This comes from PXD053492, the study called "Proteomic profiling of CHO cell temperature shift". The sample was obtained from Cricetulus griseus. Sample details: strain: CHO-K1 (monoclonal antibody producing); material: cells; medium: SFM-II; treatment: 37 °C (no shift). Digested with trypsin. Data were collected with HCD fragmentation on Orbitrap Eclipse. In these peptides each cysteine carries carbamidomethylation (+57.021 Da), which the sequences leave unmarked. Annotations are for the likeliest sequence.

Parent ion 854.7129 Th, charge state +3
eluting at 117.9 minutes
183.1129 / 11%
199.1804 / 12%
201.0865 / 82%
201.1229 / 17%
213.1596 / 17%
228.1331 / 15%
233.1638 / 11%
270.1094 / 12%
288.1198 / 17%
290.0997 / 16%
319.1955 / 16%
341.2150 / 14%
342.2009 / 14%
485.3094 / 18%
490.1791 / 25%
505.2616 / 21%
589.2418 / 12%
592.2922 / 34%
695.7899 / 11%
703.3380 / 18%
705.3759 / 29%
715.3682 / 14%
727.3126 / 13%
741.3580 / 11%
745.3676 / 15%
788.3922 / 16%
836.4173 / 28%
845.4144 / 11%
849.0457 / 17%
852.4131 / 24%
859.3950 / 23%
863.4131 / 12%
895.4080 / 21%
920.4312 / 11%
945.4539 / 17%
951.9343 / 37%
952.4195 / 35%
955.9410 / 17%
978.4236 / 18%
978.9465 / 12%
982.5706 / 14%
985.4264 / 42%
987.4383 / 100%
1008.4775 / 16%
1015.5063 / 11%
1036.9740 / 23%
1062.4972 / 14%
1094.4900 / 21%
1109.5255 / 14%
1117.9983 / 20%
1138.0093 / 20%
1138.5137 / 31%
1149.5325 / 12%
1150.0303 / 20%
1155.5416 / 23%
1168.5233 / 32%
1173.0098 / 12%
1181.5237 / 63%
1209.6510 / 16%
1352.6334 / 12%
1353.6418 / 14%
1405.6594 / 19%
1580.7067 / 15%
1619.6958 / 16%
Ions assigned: y(3) 319.1955; y(5) 505.2616; y(6) 592.2922; y(7) 705.3759; y(8) 852.4131; y(13)(2+) 695.7899; y(16)(2+) 859.3950; y(18)(2+) 951.9343; y(19)(2+) 987.4383; y(20)(2+) 1036.9740; y(21)(2+) 1094.4900; y(22)(2+) 1138.0093; y(23)(2+) 1181.5237; b(2) 201.0865; b(3) 288.1198; b(5) 490.1791; b(6) 589.2418; y(2)-NH3 201.1229; y(19)-NH3(2+) 978.9465; y(21)-CH4SO(2+) 1062.4972; y(23)-CH4SO(2+) 1149.5325; y(23)-NH3(2+) 1173.0098; b(3)-H2O 270.1094; precursor-NH3(3+) 849.0457; VL internal 213.1596; SSD internal 290.0997; y(22)(2+) M+1 1138.5137; y(23)-CH4SO(2+) M+1 1150.0303
Ranked matches:
1) AESSDVANAVLDGADCIM[Oxidation]LSGETAK with a sodium ion in place of a proton (+21.982 Da); the site is not settled (good, 90%)
Observed mass: 2561.117 Da